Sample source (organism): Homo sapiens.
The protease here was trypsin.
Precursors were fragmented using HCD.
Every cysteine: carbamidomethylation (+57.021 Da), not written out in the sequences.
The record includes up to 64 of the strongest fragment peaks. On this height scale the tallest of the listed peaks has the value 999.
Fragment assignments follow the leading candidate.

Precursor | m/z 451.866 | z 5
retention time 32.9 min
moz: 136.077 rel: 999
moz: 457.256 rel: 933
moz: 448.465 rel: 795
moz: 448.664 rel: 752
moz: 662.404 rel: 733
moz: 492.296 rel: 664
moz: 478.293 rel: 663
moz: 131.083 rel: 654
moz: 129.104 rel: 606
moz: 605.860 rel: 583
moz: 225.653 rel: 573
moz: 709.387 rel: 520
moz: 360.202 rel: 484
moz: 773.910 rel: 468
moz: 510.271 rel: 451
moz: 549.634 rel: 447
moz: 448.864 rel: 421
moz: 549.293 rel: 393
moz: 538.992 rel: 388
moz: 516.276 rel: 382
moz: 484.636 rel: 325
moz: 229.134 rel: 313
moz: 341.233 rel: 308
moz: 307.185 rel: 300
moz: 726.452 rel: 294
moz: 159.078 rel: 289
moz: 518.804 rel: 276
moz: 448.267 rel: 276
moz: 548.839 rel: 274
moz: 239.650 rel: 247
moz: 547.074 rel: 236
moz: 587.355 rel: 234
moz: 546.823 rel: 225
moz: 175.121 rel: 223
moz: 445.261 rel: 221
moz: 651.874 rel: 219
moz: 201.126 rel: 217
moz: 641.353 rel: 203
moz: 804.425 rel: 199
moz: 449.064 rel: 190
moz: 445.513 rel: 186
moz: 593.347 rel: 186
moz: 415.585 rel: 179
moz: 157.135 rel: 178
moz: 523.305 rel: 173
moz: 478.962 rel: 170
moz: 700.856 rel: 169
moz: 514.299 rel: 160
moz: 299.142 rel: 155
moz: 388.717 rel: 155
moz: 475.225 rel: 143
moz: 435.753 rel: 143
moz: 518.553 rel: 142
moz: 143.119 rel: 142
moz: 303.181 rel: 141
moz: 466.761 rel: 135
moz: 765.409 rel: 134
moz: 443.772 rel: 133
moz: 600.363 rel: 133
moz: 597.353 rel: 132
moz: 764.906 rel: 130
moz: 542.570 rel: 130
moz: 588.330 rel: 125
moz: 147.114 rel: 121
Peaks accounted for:
y1	175.121
y2	303.181
y3	360.202
y4	457.256
y4^2+	229.134
y7^2+	435.753
y8^2+	492.296
y9^2+	548.839
y10^2+	605.860
y11^2+	662.404
y12^2+	726.452
y12^3+	484.636
y13^3+	538.992
y14^3+	593.347
b3	341.233
b4	478.293
b4^2+	239.650
b5	641.353
b6	804.425
b7^2+	466.761
b8^2+	523.305
b14^3+	600.363
y10-NH3^2+	597.353
b8-H2O^2+	514.299
a2	157.135
prec-H2O^5+	448.267
prec-NH3^5+	448.465
imm Y	136.077
prec-NH3^5+ 13C	448.664
prec-NH3^5+ 13C2	448.864
prec-NH3^5+ 13C3	449.064
Candidate: ALRHYYKLNIIRKEPGQR
Estimated confidence: confident
Chemical formula: C102H167N33O25
Theoretical neutral mass: 2254.2811 Da
Matched intensity: 57%
Cleavages seen: 13 of 17
Taxon: Homo sapiens